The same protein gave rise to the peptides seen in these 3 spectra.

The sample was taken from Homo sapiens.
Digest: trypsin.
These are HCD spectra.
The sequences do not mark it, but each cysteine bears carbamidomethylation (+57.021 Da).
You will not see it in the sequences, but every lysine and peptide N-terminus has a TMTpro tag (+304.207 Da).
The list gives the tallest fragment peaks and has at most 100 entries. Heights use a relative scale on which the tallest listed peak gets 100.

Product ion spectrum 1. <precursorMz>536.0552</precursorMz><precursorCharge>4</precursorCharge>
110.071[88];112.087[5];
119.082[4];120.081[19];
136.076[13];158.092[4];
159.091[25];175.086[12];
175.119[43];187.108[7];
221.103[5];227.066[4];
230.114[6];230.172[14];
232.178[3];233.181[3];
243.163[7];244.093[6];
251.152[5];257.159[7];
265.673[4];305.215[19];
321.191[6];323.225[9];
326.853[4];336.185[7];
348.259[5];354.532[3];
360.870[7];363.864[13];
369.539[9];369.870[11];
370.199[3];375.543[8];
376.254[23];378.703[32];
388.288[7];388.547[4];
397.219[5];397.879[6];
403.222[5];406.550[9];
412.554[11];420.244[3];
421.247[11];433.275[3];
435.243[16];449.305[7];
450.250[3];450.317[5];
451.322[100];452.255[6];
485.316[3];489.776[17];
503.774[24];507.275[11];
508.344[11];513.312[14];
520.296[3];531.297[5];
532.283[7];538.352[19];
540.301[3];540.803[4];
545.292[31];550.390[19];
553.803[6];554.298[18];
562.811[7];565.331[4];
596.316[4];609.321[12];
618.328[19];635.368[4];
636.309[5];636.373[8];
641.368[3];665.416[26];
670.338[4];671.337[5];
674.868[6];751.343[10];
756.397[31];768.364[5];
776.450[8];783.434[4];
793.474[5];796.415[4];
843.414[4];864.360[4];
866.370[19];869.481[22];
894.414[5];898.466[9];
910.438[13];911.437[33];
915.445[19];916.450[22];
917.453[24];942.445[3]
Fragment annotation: y1+ (451.322), y2+ (550.390), y3+ (665.416), y4+ (793.474), b1+ (376.254), b2+ (513.312), b2++ (257.159), b3+ (641.368), b3++ (321.191), b4+ (756.397), b4++ (378.703), b5+ (869.481), b5++ (435.243), b6++ (503.774), b6+++ (336.185), b7++ (554.298), b7+++ (369.870), b8++ (618.328), b8+++ (412.554), b9++ (674.868), b9+++ (450.250), b11++ (796.415), y4-NH3+ (776.450), b7-H2O++ (545.292), b8-H2O++ (609.321), a1+ (348.259), a2+ (485.316), internal TQ (230.114), internal QD (244.093), internal IH (251.152), immonium H (110.071), tag ion (305.215)
Best match: AHQDIHTQLQDVK
P(correct): 0.99

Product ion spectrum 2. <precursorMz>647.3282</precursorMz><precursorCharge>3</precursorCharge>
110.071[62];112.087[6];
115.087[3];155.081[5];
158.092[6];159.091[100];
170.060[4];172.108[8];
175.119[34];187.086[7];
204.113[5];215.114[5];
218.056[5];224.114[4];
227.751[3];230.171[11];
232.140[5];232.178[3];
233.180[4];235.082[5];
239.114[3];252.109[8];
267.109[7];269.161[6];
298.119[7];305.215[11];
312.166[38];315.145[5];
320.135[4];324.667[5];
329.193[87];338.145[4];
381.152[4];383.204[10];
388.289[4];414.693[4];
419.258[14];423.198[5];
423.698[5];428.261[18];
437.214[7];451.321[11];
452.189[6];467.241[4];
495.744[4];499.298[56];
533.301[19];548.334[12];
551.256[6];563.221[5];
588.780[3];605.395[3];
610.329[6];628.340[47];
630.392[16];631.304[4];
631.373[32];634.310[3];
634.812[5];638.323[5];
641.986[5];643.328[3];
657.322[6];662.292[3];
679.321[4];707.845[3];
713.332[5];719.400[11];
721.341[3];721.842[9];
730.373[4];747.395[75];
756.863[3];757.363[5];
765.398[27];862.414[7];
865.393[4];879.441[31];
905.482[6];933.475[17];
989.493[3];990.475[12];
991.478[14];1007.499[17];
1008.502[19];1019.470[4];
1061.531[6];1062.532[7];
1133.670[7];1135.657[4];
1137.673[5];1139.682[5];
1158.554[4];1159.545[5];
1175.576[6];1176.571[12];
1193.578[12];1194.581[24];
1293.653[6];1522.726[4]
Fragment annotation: y1+ (175.119), y2+ (232.140), y3+ (329.193), y4+ (428.261), y5+ (499.298), y6+ (628.340), y7+ (765.398), y7++ (383.204), y8+ (879.441), y9+ (1007.499), y10+ (1193.578), b1+ (419.258), b2+ (533.301), b4+ (747.395), b5+ (933.475), b6+ (1061.531), b7+ (1175.576), b9++ (721.341), b10++ (756.863), y1-NH3+ (158.092), y2-NH3+ (215.114), y3-NH3+ (312.166), y6-H2O+ (610.329), y8-NH3+ (862.414), y9-H2O+ (989.493), y9-NH3+ (990.475), y9-NH3++ (495.744), y10-NH3++ (588.780), b3-NH3+ (631.304), b4-NH3+ (730.373), b7-NH3+ (1158.554), a4+ (719.400), a5+ (905.482), internal PG (155.081), internal NH-CO (224.114), internal HE-CO (239.114), internal NH (252.109), internal HE (267.109), internal WQ (315.145), internal HEA-H2O (320.135), internal HEA (338.145), internal NHE (381.152), internal HEAV (437.214), internal NHEA (452.189), immonium H (110.071), immonium R-NH3 (112.087), immonium W (159.091), tag ion (305.215), b10++ 13C (757.363), y9-NH3+ 13C (991.478), y9+ 13C (1008.502), b6+ 13C (1062.532)
Best match: NNDVWQNHEAVPGR
P(correct): 0.99

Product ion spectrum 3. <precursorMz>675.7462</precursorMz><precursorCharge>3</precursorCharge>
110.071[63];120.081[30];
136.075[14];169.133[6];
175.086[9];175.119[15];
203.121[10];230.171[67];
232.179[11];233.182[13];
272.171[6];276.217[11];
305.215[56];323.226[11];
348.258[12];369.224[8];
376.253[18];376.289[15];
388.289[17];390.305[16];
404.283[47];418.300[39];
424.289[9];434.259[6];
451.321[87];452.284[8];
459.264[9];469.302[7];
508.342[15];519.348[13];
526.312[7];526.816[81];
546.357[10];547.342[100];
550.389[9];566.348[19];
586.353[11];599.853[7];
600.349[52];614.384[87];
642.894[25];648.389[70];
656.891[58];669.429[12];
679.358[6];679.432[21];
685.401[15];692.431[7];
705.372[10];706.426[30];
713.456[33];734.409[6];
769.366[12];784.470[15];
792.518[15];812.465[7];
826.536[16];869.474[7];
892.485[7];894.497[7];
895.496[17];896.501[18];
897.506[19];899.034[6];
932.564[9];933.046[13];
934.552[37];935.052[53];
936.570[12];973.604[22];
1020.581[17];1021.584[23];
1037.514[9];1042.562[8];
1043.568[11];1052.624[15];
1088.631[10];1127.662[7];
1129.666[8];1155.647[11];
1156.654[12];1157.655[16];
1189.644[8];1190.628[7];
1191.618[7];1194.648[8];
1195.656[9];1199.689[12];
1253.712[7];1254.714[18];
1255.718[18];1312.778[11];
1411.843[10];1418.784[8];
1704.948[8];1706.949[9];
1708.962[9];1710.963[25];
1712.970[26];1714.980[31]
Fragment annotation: y1+ (451.321), y2+ (614.384), y3+ (713.456), y4+ (826.536), y5+ (973.604), y6+ (1088.631), b1+ (376.253), b3++ (469.302), b4+ (1052.624), b4++ (526.816), b5+ (1199.689), b5++ (600.349), b6+ (1312.778), b6++ (656.891), b7+ (1411.843), b7++ (706.426), a1+ (348.258), immonium F (120.081), immonium Y (136.075), tag ion (305.215)
Best match: AKEDFLVYK
P(correct): 0.99

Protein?
Golgi integral membrane protein 4 (GOLIM4, O00461).

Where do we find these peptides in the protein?
AKEDFLVYK (85-93), AHQDIHTQLQDVK (188-200), NNDVWQNHEAVPGR (285-298).

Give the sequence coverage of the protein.
Together they cover 36 out of 696 residues (5%).